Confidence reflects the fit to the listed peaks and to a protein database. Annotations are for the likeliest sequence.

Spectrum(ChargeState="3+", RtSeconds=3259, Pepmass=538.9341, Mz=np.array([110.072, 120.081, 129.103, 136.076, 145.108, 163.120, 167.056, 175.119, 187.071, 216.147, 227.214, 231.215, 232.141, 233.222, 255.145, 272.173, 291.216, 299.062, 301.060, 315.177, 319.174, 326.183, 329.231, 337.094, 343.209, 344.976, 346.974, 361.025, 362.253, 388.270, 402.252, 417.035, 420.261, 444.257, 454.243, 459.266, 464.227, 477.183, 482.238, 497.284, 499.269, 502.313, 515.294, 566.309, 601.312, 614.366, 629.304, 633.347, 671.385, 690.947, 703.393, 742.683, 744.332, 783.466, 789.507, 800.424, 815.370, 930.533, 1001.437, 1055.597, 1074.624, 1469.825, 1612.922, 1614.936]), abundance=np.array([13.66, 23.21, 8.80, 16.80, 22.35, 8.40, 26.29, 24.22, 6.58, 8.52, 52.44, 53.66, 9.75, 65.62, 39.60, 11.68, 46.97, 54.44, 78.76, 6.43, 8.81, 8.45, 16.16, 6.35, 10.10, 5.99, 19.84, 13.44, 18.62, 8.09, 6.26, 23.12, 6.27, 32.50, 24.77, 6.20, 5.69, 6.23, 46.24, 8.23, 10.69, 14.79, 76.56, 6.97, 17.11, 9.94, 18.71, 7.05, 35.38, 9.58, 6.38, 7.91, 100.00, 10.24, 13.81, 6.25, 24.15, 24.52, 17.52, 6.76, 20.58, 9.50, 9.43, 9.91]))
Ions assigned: 175.119 y1 +R; 272.173 y2 +P; 343.209 y3 +A; 444.257 y4 +T; 515.294 y5 +A; 614.366 y6 +V; 671.385 y7 +G; 800.424 y8 +E; 232.141 b1 +[iTRAQ4plex]-S; 319.174 b2 +S; 482.238 b3 +Y; 629.304 b4 +F; 744.332 b5 +D; 815.370 b6 +A; 1001.437 b8 +EG; 255.145 y2-NH3; 326.183 y3-NH3; 497.284 y5-H2O; 464.227 b3-H2O; 454.243 a3; 601.312 a4; 187.071 DA internal; 120.081 Imm-F; 136.076 Imm-Y; 145.108 whole tag
Putative IDs: {"[iTRAQ4plex]-SSYFDAEGVATAPR": "99%"}
Elemental formula: C68[13C]3H107N18[15N]O24
Precursor error: -0.2 ppm
Explained intensity: 45%
Backbone bonds with an ion: 13 of 13
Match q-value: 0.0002
Protein: Metalloprotease PmbA (pmbA, A0A1D3E730)
Protein's organism: Neisseria gonorrhoeae
Order not fixed by the main ion series: none

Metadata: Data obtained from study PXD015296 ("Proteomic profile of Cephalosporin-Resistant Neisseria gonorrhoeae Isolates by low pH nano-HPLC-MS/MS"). The sample was prepared from Neisseria gonorrhoeae. Sample conditions: material: cells; medium: GC agar; time: 20 h growth; extract: whole-cell lysate, tryptic peptides; itraq channels: reference strain ATCC 49226 (114) and three cephalosporin-resistant clinical isolates (115, 116, 117). The protein sample was treated with trypsin for digestion. The measurements were made on Q Exactive.